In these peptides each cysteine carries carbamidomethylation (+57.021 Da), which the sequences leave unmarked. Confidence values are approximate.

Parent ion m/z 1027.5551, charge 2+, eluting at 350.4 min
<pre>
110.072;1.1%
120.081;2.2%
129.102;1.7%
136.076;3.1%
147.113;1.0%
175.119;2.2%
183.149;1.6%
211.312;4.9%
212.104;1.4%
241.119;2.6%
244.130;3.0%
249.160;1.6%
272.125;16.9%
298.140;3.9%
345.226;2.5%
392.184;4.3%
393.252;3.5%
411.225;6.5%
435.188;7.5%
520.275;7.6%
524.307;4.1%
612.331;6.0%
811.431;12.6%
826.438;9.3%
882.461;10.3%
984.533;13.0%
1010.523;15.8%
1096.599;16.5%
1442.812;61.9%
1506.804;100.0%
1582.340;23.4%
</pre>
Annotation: 120.081 Imm-F, 129.102 y(1)-H2O+, 136.076 Imm-Y, 147.113 y(1)+, 244.130 a(3)+, 272.125 b(3)+, 298.140 int(PAE), 393.252 y(3)+, 411.225 int(LPAE), 435.188 b(4)+, 524.307 int(PAELL), 811.431 y(7)+, 882.461 y(8)+, 1096.599 y(10)+, 1442.812 y(14)-CH4SO+, 1506.804 y(14)+
First choice: DGVYLPAELLTASM[+15.9949]LAFVK
Match probability: 0.90
Elemental formula: C95H152N20O28S
Monoisotopic mass: 2053.0806 Da
Error: +7.3 ppm
Explained intensity: 72%
Cleavages seen: 8 of 18
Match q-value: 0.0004
From protein: DnaK family protein (BN1205_067845, V4ZFG5)
Location: 187-205
Protein's organism: Toxoplasma gondii
Neutral mass: 2053.096 Da
Order not shown by the fragments: D1-V3, P6-L9, L10-T11, S13-A16, F17-V18

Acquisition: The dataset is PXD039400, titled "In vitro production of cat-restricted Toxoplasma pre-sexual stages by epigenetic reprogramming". The study covers Homo sapiens and Toxoplasma gondii RH. Digestion: trypsin. Which instrument? Q Exactive HF.